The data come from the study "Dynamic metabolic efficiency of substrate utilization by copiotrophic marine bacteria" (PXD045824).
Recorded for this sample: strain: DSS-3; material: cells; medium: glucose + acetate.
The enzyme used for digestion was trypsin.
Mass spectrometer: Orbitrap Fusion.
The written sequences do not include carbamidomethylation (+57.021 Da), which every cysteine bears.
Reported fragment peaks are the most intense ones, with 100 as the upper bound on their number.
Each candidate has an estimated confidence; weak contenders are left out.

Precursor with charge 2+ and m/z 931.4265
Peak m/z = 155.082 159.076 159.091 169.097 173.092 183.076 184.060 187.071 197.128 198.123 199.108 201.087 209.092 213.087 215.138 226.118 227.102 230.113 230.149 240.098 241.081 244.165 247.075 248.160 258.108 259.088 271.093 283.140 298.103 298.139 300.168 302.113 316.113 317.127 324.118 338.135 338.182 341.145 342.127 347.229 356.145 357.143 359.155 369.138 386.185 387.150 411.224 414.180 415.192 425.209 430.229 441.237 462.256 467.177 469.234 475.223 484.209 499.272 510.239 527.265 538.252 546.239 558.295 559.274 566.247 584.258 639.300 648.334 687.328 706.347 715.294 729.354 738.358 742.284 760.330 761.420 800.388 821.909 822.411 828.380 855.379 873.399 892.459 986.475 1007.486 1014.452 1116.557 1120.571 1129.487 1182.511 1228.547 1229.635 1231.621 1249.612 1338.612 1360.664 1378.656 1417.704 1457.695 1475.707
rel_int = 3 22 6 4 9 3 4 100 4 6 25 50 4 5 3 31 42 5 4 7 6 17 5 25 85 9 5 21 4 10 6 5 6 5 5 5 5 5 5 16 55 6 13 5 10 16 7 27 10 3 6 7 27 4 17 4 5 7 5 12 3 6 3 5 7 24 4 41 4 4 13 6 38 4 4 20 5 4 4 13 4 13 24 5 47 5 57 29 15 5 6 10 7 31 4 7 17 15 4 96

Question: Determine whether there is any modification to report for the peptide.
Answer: No, there is none to report.

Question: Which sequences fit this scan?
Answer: GEAEPEEIDMLWDVTK
How sure: 99%
Next best: none

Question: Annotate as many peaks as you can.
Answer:
187.07: b2
1475.71: y12
258.11: b3
356.15: internal EPE
201.09: internal EA
1007.49: y8
227.10: internal EP
648.33: y5
738.36: y12++
1249.61: y10
1120.57: y9
462.26: y4
199.11: internal EP-CO
248.16: y2
892.46: y7
584.26: internal PEEID
159.08: a2
761.42: y6
1378.66: y11
347.23: y3
387.15: b4
715.29: internal PEEIDM
359.16: a4
298.14: internal AEP
173.09: internal EA-CO
240.10: b3-H2O
300.17: internal LW
729.35: y12-H2O++
159.09: Imm-W
546.24: internal DMLW
338.14: internal EPE-H2O
247.08: internal DM
230.11: a3
369.14: b4-H2O
302.11: internal WD
230.15: y2-H2O
209.09: internal EP-H2O
1457.70: y12-H2O
855.38: b8
742.28: b7
183.08: internal EA-H2O
Likely interfering peptide: FAPQGMIPAELFEGEPK [z=2] - y2 244.17, y4 430.23, y5 559.27, y10 1116.56, y11 1229.64, y13 1417.70